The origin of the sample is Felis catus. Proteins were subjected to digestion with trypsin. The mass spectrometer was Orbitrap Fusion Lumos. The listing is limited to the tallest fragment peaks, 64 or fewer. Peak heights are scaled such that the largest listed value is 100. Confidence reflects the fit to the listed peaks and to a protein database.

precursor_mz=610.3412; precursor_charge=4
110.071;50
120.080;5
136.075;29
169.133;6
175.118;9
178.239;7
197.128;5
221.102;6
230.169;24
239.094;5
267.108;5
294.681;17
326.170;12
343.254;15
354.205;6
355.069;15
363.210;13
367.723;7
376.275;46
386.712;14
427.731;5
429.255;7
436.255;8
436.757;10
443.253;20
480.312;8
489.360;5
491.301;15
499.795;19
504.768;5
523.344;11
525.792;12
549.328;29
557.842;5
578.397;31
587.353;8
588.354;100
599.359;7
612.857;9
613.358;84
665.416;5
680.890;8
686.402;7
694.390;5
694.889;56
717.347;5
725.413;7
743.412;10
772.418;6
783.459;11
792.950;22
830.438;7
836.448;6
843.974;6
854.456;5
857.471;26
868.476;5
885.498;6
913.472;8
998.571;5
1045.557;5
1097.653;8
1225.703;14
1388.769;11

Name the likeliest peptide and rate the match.
[TMT6plex]-RELQELVQYPVEHPDK[TMT6plex] (99%)

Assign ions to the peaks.
588.35  y3
613.36  b8^2+
694.89  b9^2+
110.07  immonium H
376.28  y1
549.33  b7^2+
136.08  immonium Y
857.47  b12^2+
230.17  intact tag
792.95  b11^2+
443.25  b5^2+
499.80  b6^2+
294.68  y3^2+
491.30  y2
1225.70  b8
363.21  y4^2+
525.79  y7^2+
326.17  internal PVE
1388.77  b9
743.41  b10^2+
1097.65  b7
725.41  y4
169.13  internal PV-CO
836.45  y5-H2O
354.21  y4-H2O^2+
885.50  b5
427.73  y5^2+
868.48  b5-NH3
854.46  y5
267.11  internal EH
197.13  internal PV

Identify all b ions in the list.
b5, b6, b7, b8, b9, b10, b11 and b12.

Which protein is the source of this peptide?
Transitional endoplasmic reticulum ATPase (VCP, A0ABI7XMA1), residues 487 to 502.